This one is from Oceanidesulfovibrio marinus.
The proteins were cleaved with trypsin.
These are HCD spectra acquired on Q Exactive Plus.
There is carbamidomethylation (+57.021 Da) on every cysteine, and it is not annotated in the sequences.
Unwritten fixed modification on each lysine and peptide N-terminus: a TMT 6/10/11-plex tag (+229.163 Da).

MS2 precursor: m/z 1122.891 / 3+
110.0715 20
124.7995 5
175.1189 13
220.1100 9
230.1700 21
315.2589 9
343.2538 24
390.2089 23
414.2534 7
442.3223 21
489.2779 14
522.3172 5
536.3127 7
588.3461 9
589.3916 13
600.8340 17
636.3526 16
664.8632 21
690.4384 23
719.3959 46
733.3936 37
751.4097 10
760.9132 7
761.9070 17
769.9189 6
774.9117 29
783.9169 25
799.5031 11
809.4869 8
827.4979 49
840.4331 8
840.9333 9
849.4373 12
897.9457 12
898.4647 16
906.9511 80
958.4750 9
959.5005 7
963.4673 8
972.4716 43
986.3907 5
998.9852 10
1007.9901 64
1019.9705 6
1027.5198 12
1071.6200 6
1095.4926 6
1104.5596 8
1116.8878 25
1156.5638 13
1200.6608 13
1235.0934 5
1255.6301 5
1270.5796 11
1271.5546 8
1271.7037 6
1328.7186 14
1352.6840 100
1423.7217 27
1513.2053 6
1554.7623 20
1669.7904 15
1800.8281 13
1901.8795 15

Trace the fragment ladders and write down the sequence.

The precursor m/z of 1122.891 at charge 3+ translates to a neutral mass of 3365.651 Da.

y series (read from the C-terminus; start 19.018, water plus a proton):
y1 175.1189: +156.1011 = R
y3 390.2089: +215.0900 = a gap that fits N + T, or Q + S (order open)
y4 489.2779: +99.0690 = V
y5 588.3461: +99.0682 = V
y6 751.4097: +163.0636 = Y
y8 1027.5198: +276.1101 = a gap that fits E + F (order open)
y9 1156.5638: +129.0440 = E
y10 1255.6301: +99.0663 = V
y11 1352.6840: +97.0539 = P
y12 1423.7217: +71.0377 = A
y13 1554.7623: +131.0406 = M
y14 1669.7904: +115.0281 = D
y15 1800.8281: +131.0377 = M
y16 1901.8795: +101.0514 = T
Gap between the last y ion and the whole peptide (MH+): 1464.78 = an unresolved gap

b series, read from the N-terminus, beginning at a proton (1.007):
b1 343.2538: +342.2465 = L/I with the terminal +229.16
b2 442.3223: +99.0685 = V
b3 589.3916: +147.0693 = F
b4 690.4384: +101.0468 = T
b5 827.4979: +137.0595 = H
b7 1071.6200: +244.1221 = a gap that fits F + P, or L/I + M (order open)
b8 1200.6608: +129.0408 = E
b9 1271.7037: +71.0429 = A
b10 1328.7186: +57.0149 = G

The complement of y 1901.8795 lies 137.07 from b 1328.7186: H

Reading, N- to C-terminus: LVFTH<244.1221>EAGHTMDMAPVE<276.1101>YVV<215.0900>R (unresolved stretches are given as masses). L = Leu or Ile.

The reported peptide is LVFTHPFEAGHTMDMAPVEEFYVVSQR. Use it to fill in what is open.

The gap of 244.1221 is PF, calculated 244.121.
The gap of 276.1101 is EF, calculated 276.111.
The gap of 215.0900 is SQ, calculated 215.091.
Calculated mass 3365.642 Da; observed 3365.651 Da.

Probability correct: 99%
Ion assignments: 110.07 (Imm-H) | 175.12 (y1) | 230.17 (intact tag) | 315.26 (a1) | 343.25 (b1) | 390.21 (y3) | 414.25 (b5++) | 442.32 (b2) | 489.28 (y4) | 536.31 (b7++) | 588.35 (y5) | 589.39 (b3) | 600.83 (b8++) | 636.35 (b9++) | 664.86 (b10++) | 690.44 (b4) | 733.39 (b11++) | 751.41 (y6) | 774.91 (b12-H2O++) | 783.92 (b12++) | 799.50 (a5) | 809.49 (b5-H2O) | 827.50 (b5) | 840.43 (b13-H2O++) | 840.93 (b13-H2O++ isotope) | 849.44 (b13++) | 897.95 (b14-H2O++) | 906.95 (b14++) | 963.47 (b15-H2O++) | 972.47 (b15++) | 998.99 (b16-H2O++) | 1007.99 (b16++) | 1019.97 (y17++) | 1027.52 (y8) | 1071.62 (b7) | 1116.89 (precursor-H2O+++) | 1156.56 (y9) | 1200.66 (b8) | 1235.09 (b20++) | 1255.63 (y10) | 1270.58 (y22++) | 1271.70 (b9) | 1328.72 (b10) | 1352.68 (y11) | 1423.72 (y12) | 1554.76 (y13) | 1669.79 (y14) | 1800.83 (y15) | 1901.88 (y16)